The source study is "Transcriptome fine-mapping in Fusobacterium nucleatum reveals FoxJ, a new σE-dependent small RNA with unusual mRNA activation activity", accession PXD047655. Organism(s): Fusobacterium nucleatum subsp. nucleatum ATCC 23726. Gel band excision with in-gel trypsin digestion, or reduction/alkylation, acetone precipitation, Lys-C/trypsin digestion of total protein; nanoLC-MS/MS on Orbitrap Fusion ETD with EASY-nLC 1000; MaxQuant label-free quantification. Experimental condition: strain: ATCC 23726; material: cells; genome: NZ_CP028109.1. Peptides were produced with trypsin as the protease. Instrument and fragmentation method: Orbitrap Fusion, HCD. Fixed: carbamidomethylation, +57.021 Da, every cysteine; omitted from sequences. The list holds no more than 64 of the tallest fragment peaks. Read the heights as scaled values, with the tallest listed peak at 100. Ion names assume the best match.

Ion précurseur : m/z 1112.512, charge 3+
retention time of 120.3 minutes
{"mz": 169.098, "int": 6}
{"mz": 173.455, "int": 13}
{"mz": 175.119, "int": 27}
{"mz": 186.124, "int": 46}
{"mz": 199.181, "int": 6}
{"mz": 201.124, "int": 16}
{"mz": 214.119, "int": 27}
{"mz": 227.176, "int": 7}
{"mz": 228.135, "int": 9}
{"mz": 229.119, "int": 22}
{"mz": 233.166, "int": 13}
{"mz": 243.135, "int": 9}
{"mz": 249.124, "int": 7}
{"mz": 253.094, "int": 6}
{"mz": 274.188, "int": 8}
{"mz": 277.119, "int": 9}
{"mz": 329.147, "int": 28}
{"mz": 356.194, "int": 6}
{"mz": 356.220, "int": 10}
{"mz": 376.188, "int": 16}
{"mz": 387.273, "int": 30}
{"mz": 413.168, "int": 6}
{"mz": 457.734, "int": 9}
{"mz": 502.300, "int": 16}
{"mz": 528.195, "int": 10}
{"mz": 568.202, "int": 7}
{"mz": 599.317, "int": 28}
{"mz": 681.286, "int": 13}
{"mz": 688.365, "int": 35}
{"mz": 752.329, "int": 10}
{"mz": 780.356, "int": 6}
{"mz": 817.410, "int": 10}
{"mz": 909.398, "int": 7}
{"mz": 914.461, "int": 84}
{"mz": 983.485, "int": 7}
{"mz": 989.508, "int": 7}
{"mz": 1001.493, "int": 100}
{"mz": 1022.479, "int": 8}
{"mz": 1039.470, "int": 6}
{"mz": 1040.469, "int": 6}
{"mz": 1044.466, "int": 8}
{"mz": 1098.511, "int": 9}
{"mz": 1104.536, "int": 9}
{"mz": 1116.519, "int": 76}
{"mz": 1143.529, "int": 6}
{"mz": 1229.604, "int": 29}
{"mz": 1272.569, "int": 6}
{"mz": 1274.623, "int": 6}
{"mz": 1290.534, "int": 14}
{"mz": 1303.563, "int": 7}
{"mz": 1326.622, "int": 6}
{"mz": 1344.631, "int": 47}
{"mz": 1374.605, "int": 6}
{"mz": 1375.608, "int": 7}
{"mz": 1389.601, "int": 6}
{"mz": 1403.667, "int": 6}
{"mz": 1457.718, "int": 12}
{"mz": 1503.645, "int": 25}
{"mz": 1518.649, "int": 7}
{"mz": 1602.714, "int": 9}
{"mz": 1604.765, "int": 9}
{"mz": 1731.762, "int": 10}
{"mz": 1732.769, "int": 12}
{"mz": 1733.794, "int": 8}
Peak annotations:
m/z 175.119: y1+ +R
m/z 274.188: y2+ +V
m/z 387.273: y3+ +I
m/z 502.300: y4+ +D
m/z 688.365: y6+ +GE
m/z 817.410: y7+ +E
m/z 914.461: y8+ +P
m/z 457.734: y8++
m/z 1001.493: y9+ +S
m/z 1116.519: y10+ +D
m/z 1229.604: y11+ +I
m/z 1344.631: y12+ +D
m/z 1457.718: y13+ +I
m/z 214.119: b2+ +NV
m/z 329.147: b3+ +D
m/z 1303.563: b11+
m/z 1374.605: b12+ +A
m/z 1503.645: b13+ +E
m/z 752.329: b13++
m/z 1602.714: b14+ +V
m/z 1731.762: b15+ +E
m/z 983.485: y9-H2O+
m/z 1098.511: y10-H2O+
m/z 1326.622: y12-H2O+
m/z 186.124: a2+
m/z 199.181: IL-CO internal
m/z 201.124: LD-CO internal
m/z 227.176: IL internal
m/z 229.119: LD internal
m/z 249.124: EF-CO internal
m/z 253.094: DH internal
m/z 277.119: EF internal
m/z 376.188: VEF internal
m/z 413.168: PEGE internal
m/z 528.195: PEGED internal
m/z 1375.608: b12+ isotope
m/z 1732.769: b15+ isotope
Potential peptides:
1. NVDMSYILDHDAEVEFIDIDSPEGEDIVR | 0.99
Modifications: none | Theoretical neutral mass: 3334.5187 Da | Neutral mass: 3334.514 Da | Residues whose order the peaks leave open: N1-V2, M4-D11, G24-E25